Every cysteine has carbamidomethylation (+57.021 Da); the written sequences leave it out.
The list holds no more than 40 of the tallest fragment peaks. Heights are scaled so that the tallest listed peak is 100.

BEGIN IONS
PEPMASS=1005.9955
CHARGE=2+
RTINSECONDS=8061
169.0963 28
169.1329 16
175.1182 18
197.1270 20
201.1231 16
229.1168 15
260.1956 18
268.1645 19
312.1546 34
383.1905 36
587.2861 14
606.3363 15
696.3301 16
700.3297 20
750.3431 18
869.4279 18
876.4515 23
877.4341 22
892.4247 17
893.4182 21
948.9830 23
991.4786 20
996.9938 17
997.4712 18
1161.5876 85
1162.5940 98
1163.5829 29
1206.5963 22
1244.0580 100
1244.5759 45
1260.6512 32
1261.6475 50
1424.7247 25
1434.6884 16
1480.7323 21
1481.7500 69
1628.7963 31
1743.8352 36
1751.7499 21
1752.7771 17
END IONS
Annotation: none made
Candidate: no confident match

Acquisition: The sample under study is from Cricetulus griseus. Enzyme used for proteolysis: trypsin. MS2 spectra: HCD, acquired on Orbitrap Eclipse.